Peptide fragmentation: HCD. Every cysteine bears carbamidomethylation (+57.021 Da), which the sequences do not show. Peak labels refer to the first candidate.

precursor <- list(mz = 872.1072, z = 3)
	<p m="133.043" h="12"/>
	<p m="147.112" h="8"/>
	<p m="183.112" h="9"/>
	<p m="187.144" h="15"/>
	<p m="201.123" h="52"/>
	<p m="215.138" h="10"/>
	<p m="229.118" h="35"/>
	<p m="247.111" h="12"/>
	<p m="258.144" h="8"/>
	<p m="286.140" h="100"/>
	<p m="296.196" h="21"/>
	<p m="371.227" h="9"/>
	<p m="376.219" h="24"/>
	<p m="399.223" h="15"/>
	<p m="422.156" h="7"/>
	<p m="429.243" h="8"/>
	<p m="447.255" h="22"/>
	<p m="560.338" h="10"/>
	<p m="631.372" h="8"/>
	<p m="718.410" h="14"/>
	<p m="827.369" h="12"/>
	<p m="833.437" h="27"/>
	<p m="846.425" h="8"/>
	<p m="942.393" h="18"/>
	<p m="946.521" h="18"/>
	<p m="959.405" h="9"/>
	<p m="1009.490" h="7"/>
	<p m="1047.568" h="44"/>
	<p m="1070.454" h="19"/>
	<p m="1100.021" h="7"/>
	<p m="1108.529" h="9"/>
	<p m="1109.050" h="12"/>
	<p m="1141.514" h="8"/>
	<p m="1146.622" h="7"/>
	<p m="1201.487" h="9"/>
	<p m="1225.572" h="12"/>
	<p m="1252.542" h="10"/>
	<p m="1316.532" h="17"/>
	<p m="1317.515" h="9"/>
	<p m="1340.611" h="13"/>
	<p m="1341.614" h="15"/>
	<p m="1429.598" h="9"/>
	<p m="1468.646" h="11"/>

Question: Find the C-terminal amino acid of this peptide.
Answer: Lysine (K)

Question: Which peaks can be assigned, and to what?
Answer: y_1 (147.112), internal-TI-28 (187.144), a_2 (201.123), internal-TI (215.138), b_2 (229.118), a_3 (258.144), b_3 (286.140), a_4 (371.227), y_3 (376.219), b_4 (399.223), y_4-18 (429.243), y_4 (447.255), y_5 (560.338), y_6 (631.372), y_7 (718.410), y_8 (833.437), y_9 (946.521), b_9 (1009.490), y_10 (1047.568), y_20-17^2 (1100.021), y_20^2 (1108.529), y_11 (1146.622), b_11 (1225.572), b_12 (1340.611), b_12 iso1 (1341.614), b_13 (1468.646)

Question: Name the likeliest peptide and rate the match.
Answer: DLGLPNRDQTDDQVTIDSALATQK 99%